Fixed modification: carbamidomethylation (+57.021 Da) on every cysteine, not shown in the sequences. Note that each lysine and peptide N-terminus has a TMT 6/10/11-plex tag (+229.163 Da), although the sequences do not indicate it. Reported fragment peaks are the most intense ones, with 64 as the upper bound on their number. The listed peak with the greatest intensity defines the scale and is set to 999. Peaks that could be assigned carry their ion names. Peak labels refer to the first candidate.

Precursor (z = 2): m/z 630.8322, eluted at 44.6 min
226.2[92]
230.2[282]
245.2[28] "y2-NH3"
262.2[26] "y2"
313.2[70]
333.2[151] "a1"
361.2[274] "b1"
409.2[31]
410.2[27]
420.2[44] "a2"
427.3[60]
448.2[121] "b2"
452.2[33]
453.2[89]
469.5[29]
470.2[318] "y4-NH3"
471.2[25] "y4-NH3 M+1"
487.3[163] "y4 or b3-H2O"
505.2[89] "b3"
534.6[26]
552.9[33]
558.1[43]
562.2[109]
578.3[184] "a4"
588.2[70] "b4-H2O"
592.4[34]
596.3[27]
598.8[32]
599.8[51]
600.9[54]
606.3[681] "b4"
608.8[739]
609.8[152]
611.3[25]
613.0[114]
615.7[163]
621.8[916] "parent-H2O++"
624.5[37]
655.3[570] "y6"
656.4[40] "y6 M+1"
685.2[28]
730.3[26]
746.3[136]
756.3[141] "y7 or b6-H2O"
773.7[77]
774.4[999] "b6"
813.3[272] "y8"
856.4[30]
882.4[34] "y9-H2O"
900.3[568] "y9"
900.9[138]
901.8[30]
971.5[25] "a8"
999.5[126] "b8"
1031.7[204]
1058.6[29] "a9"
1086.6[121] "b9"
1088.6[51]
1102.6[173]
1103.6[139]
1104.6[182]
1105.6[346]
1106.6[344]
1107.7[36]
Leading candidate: MSGTPAPQSR (0.99)
PTMs: only the fixed ones
Matched intensity: 58%
Cleavages seen: 7 of 9
Protein's organism: Paratrimastix pyriformis
Observed mass: 1259.650 Da

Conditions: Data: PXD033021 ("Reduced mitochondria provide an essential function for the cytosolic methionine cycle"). The sample under study is from Paratrimastix pyriformis. Digest: trypsin. Fragmentation was carried out by CID, with Orbitrap Fusion as the instrument. Fragment tolerance: 0.5 m/z.